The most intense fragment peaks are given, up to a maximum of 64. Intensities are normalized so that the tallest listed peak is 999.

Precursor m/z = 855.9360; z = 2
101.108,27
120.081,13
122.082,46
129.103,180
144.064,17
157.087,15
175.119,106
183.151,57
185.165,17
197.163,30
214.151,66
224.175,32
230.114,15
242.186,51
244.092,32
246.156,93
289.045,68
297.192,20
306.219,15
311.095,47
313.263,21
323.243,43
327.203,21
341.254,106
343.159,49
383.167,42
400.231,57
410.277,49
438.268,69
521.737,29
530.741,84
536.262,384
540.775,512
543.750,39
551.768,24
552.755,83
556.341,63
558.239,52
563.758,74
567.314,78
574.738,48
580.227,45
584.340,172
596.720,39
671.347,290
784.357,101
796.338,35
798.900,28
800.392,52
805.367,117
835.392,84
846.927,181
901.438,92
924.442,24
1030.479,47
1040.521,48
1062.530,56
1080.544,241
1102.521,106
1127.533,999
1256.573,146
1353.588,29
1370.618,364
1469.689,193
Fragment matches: y1 +R = 175.119 | y3 +PQ = 400.231 | y6 +PSS = 671.347 | y7 +E = 800.392 | y8 +T = 901.438 | y9 +E = 1030.479 | y10 +P = 1127.533 | y11 +E = 1256.573 | y12 +N = 1370.618 | y13 +V = 1469.689 | b2 +KL = 242.186 | b3 +V = 341.254 | b5 +NE = 584.340 | b9 = 1040.521 | y12-NH3 = 1353.588 | b2-H2O = 224.175 | b3-H2O = 323.243 | b4-NH3 = 438.268 | b5-NH3 = 567.314 | a1 = 101.108 | a3 = 313.263 | a5 = 556.341 | parent-H2O^2 = 846.927 | internal-NE = 244.092 | internal-LVN = 327.203 | internal-VNE = 343.159
Candidate peptides:
1) KLVNEPETEPSSPQR | 0.99
PTMs: none | Formula: C72H119N21O27 | Calculated mass: 1709.8584 Da | Share of listed intensity explained: 53% | Cleavages seen: 10 of 14 | Precursor neutral mass: 1709.857 Da | Residues the ladder does not order: K1-L2, P10-S12, P13-Q14

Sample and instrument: Source organism: Arabidopsis thaliana. Experimental condition: strain: Col-0; extract: GFP-Trap immunoprecipitate, on-bead tryptic digest. The protease here was trypsin. Spectra were acquired on Orbitrap Exploris 480.